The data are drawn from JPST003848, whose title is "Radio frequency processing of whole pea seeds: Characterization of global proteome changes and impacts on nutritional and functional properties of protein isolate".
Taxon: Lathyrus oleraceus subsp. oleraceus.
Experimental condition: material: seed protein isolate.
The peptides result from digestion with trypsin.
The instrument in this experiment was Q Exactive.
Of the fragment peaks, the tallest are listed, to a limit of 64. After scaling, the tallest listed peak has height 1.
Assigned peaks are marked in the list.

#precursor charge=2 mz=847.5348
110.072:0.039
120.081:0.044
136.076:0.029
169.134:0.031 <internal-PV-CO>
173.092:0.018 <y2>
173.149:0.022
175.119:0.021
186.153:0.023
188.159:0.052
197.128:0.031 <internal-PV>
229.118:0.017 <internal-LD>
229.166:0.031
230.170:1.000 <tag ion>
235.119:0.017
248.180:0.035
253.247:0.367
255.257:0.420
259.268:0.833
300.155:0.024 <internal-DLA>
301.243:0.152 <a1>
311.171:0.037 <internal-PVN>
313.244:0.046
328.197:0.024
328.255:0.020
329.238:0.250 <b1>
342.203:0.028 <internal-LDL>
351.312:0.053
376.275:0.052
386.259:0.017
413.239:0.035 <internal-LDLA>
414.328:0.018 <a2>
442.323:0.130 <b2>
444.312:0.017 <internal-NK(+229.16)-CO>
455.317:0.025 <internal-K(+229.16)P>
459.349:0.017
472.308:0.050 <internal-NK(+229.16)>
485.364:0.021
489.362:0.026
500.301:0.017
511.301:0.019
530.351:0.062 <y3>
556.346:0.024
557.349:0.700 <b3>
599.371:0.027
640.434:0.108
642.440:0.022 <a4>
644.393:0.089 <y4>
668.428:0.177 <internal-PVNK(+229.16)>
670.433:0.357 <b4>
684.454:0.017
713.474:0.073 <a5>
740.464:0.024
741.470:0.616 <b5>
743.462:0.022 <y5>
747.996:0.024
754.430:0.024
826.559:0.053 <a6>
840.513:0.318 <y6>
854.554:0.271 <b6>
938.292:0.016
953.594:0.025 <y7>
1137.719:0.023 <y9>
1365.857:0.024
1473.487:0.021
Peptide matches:
* (+229.16)-VLDLAIPVNK(+229.16)PG (0.99)
Elemental formula: C73[13C]8H138N16[15N]2O20 | Theoretical neutral mass: 1693.0544 Da | Explained intensity: 65% | Bonds covered: 10 of 11 | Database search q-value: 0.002 | Termini: one end was not made by the enzyme | Residues whose order the peaks leave open: P11-G12